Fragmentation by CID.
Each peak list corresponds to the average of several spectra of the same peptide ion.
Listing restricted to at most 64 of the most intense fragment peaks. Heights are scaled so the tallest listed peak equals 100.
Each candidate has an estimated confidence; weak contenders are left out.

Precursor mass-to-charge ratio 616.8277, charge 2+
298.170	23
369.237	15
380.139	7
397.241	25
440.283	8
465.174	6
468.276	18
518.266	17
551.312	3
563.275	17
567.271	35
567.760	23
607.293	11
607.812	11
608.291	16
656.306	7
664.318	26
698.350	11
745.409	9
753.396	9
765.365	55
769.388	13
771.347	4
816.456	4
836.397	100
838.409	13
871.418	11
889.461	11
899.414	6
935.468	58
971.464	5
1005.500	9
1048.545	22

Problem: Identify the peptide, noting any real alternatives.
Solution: SPIVATTVSSDR, firm

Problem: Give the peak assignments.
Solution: 298.170 is b3 | 397.241 is b4 | 440.283 is a5 | 468.276 is b5 | 551.312 is b6-H2O | 563.275 is y5 | 607.812 is precursor-H2O^2+ | 608.291 is precursor-NH3^2+ | 664.318 is y6 | 765.365 is y7 | 836.397 is y8 | 935.468 is y9 | 1048.545 is y10

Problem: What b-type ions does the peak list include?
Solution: b3, b4 and b5.